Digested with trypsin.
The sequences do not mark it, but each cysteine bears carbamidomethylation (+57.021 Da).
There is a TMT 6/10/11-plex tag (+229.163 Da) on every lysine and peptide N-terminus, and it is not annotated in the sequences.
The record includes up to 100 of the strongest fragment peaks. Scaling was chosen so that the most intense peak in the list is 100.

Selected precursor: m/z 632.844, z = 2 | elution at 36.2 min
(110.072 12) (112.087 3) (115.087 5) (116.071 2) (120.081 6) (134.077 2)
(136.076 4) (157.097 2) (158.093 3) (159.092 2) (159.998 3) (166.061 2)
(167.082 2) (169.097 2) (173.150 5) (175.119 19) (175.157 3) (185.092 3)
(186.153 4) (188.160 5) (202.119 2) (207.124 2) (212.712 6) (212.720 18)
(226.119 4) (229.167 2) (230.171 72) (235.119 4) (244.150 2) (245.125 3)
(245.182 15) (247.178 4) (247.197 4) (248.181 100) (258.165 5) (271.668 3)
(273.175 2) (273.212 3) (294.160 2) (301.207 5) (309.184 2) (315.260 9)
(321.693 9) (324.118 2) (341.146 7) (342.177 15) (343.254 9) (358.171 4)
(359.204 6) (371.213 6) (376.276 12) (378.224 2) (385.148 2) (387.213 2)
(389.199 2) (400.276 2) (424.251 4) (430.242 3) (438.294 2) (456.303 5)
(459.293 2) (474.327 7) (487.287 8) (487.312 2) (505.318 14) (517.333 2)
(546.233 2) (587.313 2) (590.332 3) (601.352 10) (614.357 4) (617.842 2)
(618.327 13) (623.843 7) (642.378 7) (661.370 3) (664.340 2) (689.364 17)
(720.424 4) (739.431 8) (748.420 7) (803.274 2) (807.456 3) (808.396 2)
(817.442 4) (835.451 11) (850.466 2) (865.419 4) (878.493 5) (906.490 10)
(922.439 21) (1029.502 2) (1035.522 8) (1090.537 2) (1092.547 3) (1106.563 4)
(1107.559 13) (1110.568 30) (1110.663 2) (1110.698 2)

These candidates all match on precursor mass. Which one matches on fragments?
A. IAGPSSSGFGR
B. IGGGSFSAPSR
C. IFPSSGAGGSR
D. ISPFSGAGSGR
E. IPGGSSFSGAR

Answer: B (IGGGSFSAPSR). Ion matches (b and y): 3 for A, 13 for B, 3 for C, 3 for D and 3 for E.

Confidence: secure
Fragment annotation: 175.119 [y1]; 359.204 [y3]; 430.242 [y4]; 664.340 [y6]; 808.396 [y8]; 865.419 [y9]; 922.439 [y10]; 343.254 [b1]; 400.276 [b2]; 601.352 [b5]; 748.420 [b6]; 835.451 [b7]; 906.490 [b8]; 158.093 [y1-NH3]; 245.125 [y2-NH3]; 342.177 [y3-NH3]; 817.442 [b7-H2O]; 315.260 [a1]; 720.424 [a6]; 807.456 [a7]; 878.493 [a8]; 623.843 [p-H2O^2]; 112.087 [immonium R-NH3]; 120.081 [immonium F]; 230.171 [tag ion]
Likely co-fragmented peptide: AWMAPQDQPHEK, charge 3, m/z 632.67; its peaks: 376.276 [y1]; 487.287 [b2]; 505.318 [y2]; 618.327 [b3]; 642.378 [y3]; 689.364 [b4]; 739.431 [y4]; 1029.502 [b7]